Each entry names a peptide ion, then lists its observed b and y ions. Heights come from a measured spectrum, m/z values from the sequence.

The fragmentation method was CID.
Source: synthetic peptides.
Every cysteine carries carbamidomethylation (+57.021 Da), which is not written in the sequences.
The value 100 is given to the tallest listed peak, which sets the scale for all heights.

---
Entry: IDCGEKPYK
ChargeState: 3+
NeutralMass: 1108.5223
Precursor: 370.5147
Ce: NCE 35
mz: [147.1128,204.1181,229.1183,268.1656,310.1761,332.6869,352.1576,361.1976,389.1489,407.2289,441.2129,446.1704,482.2157,498.7264,535.3239,575.2130,664.3665,703.3079,721.3879,800.3607,881.4186,996.4455]
int: [1,1,4,1,1,1,1,2,1,2,30,1,1,100,1,1,1,1,1,1,1,1]
assignment: ["y1","y3(2+)","b2","y4(2+)","y2","y5(2+)","b6(2+)","y6(2+)","b3","y3","y7(2+)","b4","b8(2+)","y8(2+)","y4","b5","y5","b6","y6","b7","y7","y8"]

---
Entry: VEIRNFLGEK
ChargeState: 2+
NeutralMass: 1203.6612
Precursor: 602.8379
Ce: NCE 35
mz: [229.1183,276.1554,297.1683,333.1768,342.2024,354.1898,380.2110,432.2403,446.2609,465.2638,488.7823,498.3035,529.7851,553.3036,593.3293,612.3464,707.3723,759.4148,863.4734,872.4988,929.5203,976.5574,1058.5629,1105.6000]
int: [3,3,2,10,4,1,1,3,6,2,100,6,4,9,64,3,8,11,3,24,11,4,29,1]
assignment: ["b2","y2","y5(2+)","y3","b3","y6(2+)","b6(2+)","y7(2+)","y4","b8(2+)","y8(2+)","b4","b9(2+)","y9(2+)","y5","b5","y6","b6","y7","b7","b8","y8","b9","y9"]

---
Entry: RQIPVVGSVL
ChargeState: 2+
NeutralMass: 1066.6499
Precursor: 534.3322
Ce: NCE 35
mz: [231.1703,285.1670,297.6897,318.2024,347.2239,375.7347,398.2510,419.2507,468.7849,474.2922,495.3038,573.3607,594.3722,670.4134,693.4406,750.4621,783.4974,837.4941,936.5625]
int: [11,1,1,2,5,30,35,22,100,36,1,1,43,31,49,8,1,38,13]
assignment: ["y2","b2","b5(2+)","y3","b6(2+)","b7(2+)","b3","b8(2+)","b9(2+)","y5","b4","y6","b5","y7","b6","b7","y8","b8","b9"]

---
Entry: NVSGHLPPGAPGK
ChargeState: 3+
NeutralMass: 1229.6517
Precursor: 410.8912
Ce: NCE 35
mz: [147.1128,151.0972,204.1343,214.1186,215.1264,248.1192,263.6528,301.1506,301.1870,304.6612,312.1792,353.1876,368.7213,372.2242,401.7140,429.2456,430.2247,437.2507,465.7432,465.7614,495.2310,509.2774,514.2696,526.2984,542.7803,558.8116,608.3151,623.3511,705.3679,736.4352]
int: [1,1,1,11,1,1,1,1,1,1,7,2,1,1,6,1,1,1,4,4,1,100,1,3,1,2,2,2,1,1]
assignment: ["y1","y3(2+)","y2","b2","y5(2+)","b5(2+)","y6(2+)","b3","y3","b6(2+)","y7(2+)","b7(2+)","y8(2+)","y4","b8(2+)","y5","b9(2+)","y9(2+)","b10(2+)","y10(2+)","b5","y11(2+)","b11(2+)","y6","b12(2+)","y12(2+)","b6","y7","b7","y8"]

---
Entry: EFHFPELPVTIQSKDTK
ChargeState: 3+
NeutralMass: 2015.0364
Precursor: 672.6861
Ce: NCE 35
mz: [246.1448,248.1605,277.1183,281.1264,289.6609,329.6528,353.6901,363.1874,394.1741,410.2322,414.1772,450.7162,460.7560,491.2824,499.2425,510.2902,548.7767,558.8166,561.2456,578.3144,599.3006,615.3586,658.2984,679.8799,706.3730,719.8719,728.4063,763.3879,787.3409,801.9405,819.4570,827.4354,870.4700,884.9489,900.4250,920.5048,935.4727,997.4778,1019.5732,1096.5463,1116.6259,1197.5939,1229.7100,1310.6780,1438.7366,1455.8053]
int: [1,30,1,1,1,1,1,2,1,2,10,1,3,2,3,1,1,17,11,5,3,9,2,1,7,4,100,1,2,23,4,1,9,73,5,9,5,1,2,2,4,1,1,1,1,1]
assignment: ["y4(2+)","y2","b2","b4(2+)","y5(2+)","b5(2+)","y6(2+)","y3","b6(2+)","y7(2+)","b3","b7(2+)","y8(2+)","y4","b8(2+)","y9(2+)","b9(2+)","y10(2+)","b4","y5","b10(2+)","y11(2+)","b5","y12(2+)","y6","b12(2+)","y13(2+)","b13(2+)","b6","y14(2+)","y7","b14(2+)","y15(2+)","b15(2+)","b7","y8","b16(2+)","b8","y9","b9","y10","b10","y11","b11","b12","y13"]

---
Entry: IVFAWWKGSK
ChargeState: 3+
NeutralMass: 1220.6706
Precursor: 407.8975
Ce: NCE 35
mz: [146.0868,147.1128,213.1598,234.1448,291.1663,303.1739,360.2282,396.2136,419.2613,431.7321,505.2664,538.2898,554.8005,605.3406,617.3446,791.4199,803.4239,862.4570]
int: [1,1,8,1,1,1,1,1,1,1,100,1,8,1,1,1,1,1]
assignment: ["y3(2+)","y1","b2","y2","y3","y5(2+)","b3","y6(2+)","y4","y7(2+)","y8(2+)","b9(2+)","y9(2+)","y5","b5","y6","b6","y7"]

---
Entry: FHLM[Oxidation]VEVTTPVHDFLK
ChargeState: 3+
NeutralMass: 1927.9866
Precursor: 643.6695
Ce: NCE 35
mz: [260.1969,285.1346,330.1792,379.7134,387.1862,398.2187,407.2653,428.2398,436.7204,478.7636,487.2442,522.2922,537.7681,545.2541,578.8217,635.8287,659.3511,692.8772,758.4196,761.8716,766.3949,773.3651,822.9369,855.4723,872.4335,891.4664,891.9478,956.5200,973.4811,1057.5676,1074.5288,1156.6361,1270.6500,1285.6787,1522.7358]
int: [2,30,5,2,5,10,12,51,4,25,8,9,4,4,12,4,11,2,6,10,16,21,93,100,21,3,19,19,15,21,13,6,1,1,1]
assignment: ["y2","b2","y5(2+)","y6(2+)","b6(2+)","b3","y3","y7(2+)","b7(2+)","y8(2+)","b8(2+)","y4","b9(2+)","b4","y10(2+)","b11(2+)","y5","y12(2+)","y6","b13(2+)","y13(2+)","b6","y14(2+)","y7","b7","y15(2+)","b15(2+)","y8","b8","y9","b9","y10","b11","y11","b13"]

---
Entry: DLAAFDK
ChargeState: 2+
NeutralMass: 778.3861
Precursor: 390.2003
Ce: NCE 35
mz: [147.1128,229.1183,262.1397,276.1448,300.1554,332.6869,371.1925,409.2082,480.2453,518.2609,551.2824,633.2878,664.3665]
int: [1,39,1,1,13,1,5,8,24,1,100,1,1]
assignment: ["y1","b2","y2","y5(2+)","b3","y6(2+)","b4","y3","y4","b5","y5","b6","y6"]